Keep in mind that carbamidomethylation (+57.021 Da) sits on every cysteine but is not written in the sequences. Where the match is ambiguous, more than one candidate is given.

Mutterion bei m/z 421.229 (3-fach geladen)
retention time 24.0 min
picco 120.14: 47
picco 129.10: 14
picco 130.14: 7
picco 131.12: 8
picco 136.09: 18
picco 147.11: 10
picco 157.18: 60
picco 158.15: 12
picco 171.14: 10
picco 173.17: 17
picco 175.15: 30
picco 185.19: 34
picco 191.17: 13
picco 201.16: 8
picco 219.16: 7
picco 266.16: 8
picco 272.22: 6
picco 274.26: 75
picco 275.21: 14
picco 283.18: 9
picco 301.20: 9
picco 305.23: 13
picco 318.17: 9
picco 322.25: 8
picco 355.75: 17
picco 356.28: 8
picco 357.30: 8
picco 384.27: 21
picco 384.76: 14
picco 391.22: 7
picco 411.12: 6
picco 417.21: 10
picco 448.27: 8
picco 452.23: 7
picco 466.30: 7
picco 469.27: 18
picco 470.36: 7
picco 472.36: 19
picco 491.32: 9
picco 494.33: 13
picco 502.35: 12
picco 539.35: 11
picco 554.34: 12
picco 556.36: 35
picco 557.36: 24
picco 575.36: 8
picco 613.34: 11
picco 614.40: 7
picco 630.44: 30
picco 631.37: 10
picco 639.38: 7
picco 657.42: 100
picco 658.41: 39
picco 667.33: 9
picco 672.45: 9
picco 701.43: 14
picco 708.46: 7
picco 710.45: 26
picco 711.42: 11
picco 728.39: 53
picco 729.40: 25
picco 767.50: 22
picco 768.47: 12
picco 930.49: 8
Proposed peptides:
#1 IAFYHQLDVR | firm, 99%
Elemental formula: C59H88N16O15
Theoretical neutral mass: 1260.6615 Da
Bonds covered: 7 of 9
From protein: Roadblock/LC7 family protein (Nmar_1465, A9A3U9)
Residues: 53-62
Peaks accounted for:
picco 120.14: 47 (immonium F)
picco 129.10: 14 (?)
picco 130.14: 7 (?)
picco 131.12: 8 (?)
picco 136.09: 18 (immonium Y)
picco 147.11: 10 (?)
picco 157.18: 60 (a2+ or y1-H2O+)
picco 158.15: 12 (?)
picco 171.14: 10 (?)
picco 173.17: 17 (?)
picco 175.15: 30 (y1+)
picco 185.19: 34 (b2+)
picco 191.17: 13 (?)
picco 201.16: 8 (?)
picco 219.16: 7 (?)
picco 266.16: 8 (?)
picco 272.22: 6 (?)
picco 274.26: 75 (y2+)
picco 275.21: 14 (?)
picco 283.18: 9 (?)
picco 301.20: 9 (?)
picco 305.23: 13 (?)
picco 318.17: 9 (?)
picco 322.25: 8 (?)
picco 355.75: 17 (?)
picco 356.28: 8 (?)
picco 357.30: 8 (?)
picco 384.27: 21 (y6++)
picco 384.76: 14 (?)
picco 391.22: 7 (?)
picco 411.12: 6 (?)
picco 417.21: 10 (?)
picco 448.27: 8 (?)
picco 452.23: 7 (?)
picco 466.30: 7 (?)
picco 469.27: 18 (?)
picco 470.36: 7 (?)
picco 472.36: 19 (?)
picco 491.32: 9 (?)
picco 494.33: 13 (?)
picco 502.35: 12 (y4+)
picco 539.35: 11 (y8++)
picco 554.34: 12 (?)
picco 556.36: 35 (?)
picco 557.36: 24 (?)
picco 575.36: 8 (?)
picco 613.34: 11 (?)
picco 614.40: 7 (?)
picco 630.44: 30 (y5+)
picco 631.37: 10 (y5+ 13C)
picco 639.38: 7 (?)
picco 657.42: 100 (?)
picco 658.41: 39 (?)
picco 667.33: 9 (?)
picco 672.45: 9 (?)
picco 701.43: 14 (?)
picco 708.46: 7 (?)
picco 710.45: 26 (?)
picco 711.42: 11 (?)
picco 728.39: 53 (?)
picco 729.40: 25 (?)
picco 767.50: 22 (y6+)
picco 768.47: 12 (y6+ 13C)
picco 930.49: 8 (y7+)

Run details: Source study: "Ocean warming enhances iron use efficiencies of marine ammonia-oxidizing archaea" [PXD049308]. Sample organism: Nitrosopumilus maritimus SCM1. The protease here was trypsin. Measured on Orbitrap Fusion. The fragment scans are low resolution (about ±0.5 m/z).